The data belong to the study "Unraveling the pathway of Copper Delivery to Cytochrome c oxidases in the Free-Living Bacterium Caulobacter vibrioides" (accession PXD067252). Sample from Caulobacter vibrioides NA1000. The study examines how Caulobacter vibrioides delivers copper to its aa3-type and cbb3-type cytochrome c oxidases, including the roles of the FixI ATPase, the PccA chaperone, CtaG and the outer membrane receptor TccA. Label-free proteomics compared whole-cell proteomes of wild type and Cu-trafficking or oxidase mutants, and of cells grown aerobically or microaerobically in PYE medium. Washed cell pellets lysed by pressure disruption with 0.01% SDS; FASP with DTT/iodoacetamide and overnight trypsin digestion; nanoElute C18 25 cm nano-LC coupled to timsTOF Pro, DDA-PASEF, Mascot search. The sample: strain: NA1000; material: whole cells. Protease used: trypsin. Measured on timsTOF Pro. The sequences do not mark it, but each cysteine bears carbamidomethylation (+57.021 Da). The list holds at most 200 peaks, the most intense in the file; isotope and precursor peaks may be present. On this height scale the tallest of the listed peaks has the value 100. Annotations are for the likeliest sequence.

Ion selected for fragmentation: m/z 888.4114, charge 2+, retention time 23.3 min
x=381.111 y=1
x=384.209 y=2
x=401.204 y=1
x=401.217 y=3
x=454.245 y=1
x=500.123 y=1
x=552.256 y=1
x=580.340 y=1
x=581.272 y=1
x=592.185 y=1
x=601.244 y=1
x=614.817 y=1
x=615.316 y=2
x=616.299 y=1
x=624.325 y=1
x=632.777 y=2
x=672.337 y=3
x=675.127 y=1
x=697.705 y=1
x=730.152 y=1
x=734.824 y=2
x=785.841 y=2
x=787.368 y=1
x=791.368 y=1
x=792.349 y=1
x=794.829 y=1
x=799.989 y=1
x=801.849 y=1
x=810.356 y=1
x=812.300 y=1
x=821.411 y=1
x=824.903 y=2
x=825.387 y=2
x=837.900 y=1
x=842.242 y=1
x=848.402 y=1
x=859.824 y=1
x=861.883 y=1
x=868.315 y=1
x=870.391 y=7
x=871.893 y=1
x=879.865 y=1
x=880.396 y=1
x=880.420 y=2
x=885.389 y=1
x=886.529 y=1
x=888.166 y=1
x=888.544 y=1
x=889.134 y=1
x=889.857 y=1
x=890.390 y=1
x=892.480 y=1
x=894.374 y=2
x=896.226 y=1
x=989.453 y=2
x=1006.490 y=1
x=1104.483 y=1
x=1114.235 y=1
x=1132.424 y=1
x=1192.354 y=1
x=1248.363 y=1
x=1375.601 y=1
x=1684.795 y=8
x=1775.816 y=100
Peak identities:
y3 +PER 401.217
y5 +RD 672.337
y6 +D 787.368
b8 989.453
b9 +D 1104.483
b11 +RD 1375.601
b13-H2O^2+ 792.349
parent 1775.816
Likeliest peptide: EALRPFCDDRDPER (confidence 60%)
Observed mass: 1774.808 Da